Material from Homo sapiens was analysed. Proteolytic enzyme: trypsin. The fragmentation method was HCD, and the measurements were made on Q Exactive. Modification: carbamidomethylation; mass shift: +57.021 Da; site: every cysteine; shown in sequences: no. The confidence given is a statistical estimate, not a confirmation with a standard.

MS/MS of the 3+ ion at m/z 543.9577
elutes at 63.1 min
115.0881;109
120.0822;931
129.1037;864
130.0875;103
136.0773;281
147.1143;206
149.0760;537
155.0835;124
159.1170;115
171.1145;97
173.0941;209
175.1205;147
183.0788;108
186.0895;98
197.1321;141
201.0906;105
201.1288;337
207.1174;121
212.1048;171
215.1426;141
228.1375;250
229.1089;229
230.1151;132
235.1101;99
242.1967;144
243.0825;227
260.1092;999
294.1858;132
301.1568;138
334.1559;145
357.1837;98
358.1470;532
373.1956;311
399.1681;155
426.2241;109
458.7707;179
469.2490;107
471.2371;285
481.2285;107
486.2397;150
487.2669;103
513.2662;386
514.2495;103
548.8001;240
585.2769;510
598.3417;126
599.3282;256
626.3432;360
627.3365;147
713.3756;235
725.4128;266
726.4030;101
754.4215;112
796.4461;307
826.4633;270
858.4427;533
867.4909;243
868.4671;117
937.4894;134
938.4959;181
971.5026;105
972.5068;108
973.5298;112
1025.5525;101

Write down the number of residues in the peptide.
The peptide is 16 residues long.

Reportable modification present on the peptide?
No, none.

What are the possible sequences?
EAFSVASAAAVLSHNR
Probability: 99%
Alternatives: -

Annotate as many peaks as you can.
imm(F) 120.0822
y4 513.2662
y5 626.3432
y7 796.4461
y6 725.4128
y8 867.4909
y11^2 548.8001
a2 173.0941
int. ASA-H2O 212.1048
y1 175.1205
int. ASA 230.1151
y12^2 598.3417
y3 426.2241
b2-H2O 183.0788
b2 201.0906
y10 1025.5525